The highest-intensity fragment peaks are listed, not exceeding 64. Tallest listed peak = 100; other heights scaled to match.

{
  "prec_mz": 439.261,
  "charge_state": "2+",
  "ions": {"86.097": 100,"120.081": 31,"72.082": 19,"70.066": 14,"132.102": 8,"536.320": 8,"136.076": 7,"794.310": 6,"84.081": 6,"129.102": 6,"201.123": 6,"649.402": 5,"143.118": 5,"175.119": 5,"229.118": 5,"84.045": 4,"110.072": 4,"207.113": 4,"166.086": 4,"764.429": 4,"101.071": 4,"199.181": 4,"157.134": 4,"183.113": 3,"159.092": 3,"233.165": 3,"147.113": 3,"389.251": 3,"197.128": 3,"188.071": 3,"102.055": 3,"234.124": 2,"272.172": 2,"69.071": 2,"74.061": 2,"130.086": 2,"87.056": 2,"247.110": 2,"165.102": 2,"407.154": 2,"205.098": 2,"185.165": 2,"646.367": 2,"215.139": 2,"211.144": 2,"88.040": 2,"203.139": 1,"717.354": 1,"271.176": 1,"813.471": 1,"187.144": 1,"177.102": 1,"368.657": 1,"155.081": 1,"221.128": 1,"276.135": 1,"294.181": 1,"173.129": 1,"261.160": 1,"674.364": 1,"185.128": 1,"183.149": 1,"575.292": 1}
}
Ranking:
- LDIFTIR, more likely than not
Observed mass: 876.507 Da
Fragment ions: immonium T at 74.061, immonium L/I at 86.097, immonium D at 88.040, immonium F at 120.081, y1 at 175.119, TI-CO internal at 187.144, TI-H2O internal at 197.128, a2 at 201.123, TI internal at 215.139, b2 at 229.118, IF-CO internal at 233.165, IF internal at 261.160, y2-NH3 at 271.176, y3 at 389.251, y4 at 536.320, y5 at 649.402, y6 at 764.429

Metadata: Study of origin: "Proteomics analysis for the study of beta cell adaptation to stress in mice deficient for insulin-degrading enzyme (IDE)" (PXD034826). The specimen is from Mus musculus. Conditions of this sample: strain: NOD; material: pancreatic islets. Proteins were subjected to digestion with trypsin. Instrument of acquisition: timsTOF. Note that fragments of known charge are reported as if singly charged.